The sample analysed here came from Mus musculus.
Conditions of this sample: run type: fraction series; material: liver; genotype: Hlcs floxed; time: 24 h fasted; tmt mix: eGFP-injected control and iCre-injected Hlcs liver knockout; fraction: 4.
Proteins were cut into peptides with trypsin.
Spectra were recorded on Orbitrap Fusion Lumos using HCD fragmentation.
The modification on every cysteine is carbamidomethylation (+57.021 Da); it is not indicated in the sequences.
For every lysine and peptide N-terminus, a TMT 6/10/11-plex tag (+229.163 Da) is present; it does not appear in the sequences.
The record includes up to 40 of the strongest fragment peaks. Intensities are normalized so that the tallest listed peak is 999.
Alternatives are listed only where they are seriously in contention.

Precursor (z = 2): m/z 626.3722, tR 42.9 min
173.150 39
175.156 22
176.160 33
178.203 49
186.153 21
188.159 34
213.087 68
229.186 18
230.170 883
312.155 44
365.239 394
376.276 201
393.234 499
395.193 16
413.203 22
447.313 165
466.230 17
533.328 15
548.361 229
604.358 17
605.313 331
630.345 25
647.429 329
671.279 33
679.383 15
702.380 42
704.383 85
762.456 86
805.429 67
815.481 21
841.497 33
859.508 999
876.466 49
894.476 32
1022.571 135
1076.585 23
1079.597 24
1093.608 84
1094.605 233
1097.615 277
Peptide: YPDVTAK (prob. 0.99)
Elemental formula: C52[13C]8H96N10[15N]2O16 | Monoisotopic mass: 1250.7276 Da | Precursor mass error: +1.8 ppm
Ions assigned:
- 376.276: y1
- 447.313: y2
- 548.361: y3
- 647.429: y4
- 762.456: y5
- 859.508: y6
- 393.234: b1
- 605.313: b3
- 704.383: b4
- 805.429: b5
- 876.466: b6
- 841.497: y6-H2O
- 365.239: a1
- 213.087: internal-PD
- 312.155: internal-PDV
- 413.203: internal-PDVT
- 230.170: whole tag